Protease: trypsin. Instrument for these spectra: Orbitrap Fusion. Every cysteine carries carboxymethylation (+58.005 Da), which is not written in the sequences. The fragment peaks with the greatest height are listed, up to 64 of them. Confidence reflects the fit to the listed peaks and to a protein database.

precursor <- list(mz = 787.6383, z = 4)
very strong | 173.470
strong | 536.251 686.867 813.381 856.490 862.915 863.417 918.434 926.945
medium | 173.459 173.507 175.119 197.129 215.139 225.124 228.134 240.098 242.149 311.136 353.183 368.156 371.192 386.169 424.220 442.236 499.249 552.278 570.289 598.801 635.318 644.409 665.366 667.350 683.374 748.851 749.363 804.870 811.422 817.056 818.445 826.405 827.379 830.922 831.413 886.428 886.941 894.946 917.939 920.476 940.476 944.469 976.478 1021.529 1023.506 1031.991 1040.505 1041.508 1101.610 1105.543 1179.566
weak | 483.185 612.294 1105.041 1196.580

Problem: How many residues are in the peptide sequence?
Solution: 27 residues long.

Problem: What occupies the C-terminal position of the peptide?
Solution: Arginine (R)

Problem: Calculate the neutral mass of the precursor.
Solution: 3146.524 Da, obtained as 4 × (m/z − 1.00728).

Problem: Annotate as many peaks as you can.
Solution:
175.119: y1
644.409: y6
856.490: y8
667.350: y12^2
748.851: y13^2
813.381: y14^2
862.915: y15^2
926.945: y16^2
976.478: y17^2
1040.505: y18^2
371.192: b3
442.236: b4
570.289: b5
683.374: b6
811.422: b7
940.476: b8
1196.580: b10
804.870: y14-NH3^2
894.946: y16-CH4SO^2
917.939: y16-H2O^2
918.434: y16-NH3^2
1031.991: y18-NH3^2
225.124: b2-H2O
353.183: b3-H2O
424.220: b4-H2O
552.278: b5-H2O
665.366: b6-H2O
1179.566: b10-NH3
215.139: a2
228.134: int. QV
242.149: int. LQ
368.156: int. QEQ-H2O
386.169: int. QEQ
499.249: int. QLQE
863.417: y15^2 13C

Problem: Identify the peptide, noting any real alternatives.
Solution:
  ELQAQLQEQQVQVEM(+31.99)DM(+15.99)SKPDLTAALR, probability 90%